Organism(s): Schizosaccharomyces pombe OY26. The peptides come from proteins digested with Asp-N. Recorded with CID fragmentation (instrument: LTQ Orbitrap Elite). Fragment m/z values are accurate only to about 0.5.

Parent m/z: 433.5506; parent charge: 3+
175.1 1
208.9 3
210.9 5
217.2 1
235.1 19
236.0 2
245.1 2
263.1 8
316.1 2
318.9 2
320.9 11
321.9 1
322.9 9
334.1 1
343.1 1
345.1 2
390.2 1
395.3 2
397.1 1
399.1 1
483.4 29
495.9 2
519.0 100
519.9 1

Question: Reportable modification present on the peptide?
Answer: No, none to report.

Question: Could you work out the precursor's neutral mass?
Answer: From (m/z − 1.00728) × 3 we get 1297.630 Da.

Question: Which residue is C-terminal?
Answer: Arginine (R).

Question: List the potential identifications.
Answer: DFAGEIEKSFR, confident

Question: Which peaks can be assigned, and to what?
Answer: 235.1 [a(2)] | 263.1 [b(2)] | 322.9 [y(8)+++] | 483.4 [y(8)++] | 519.0 [y(9)++]

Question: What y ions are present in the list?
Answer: y8 and y9.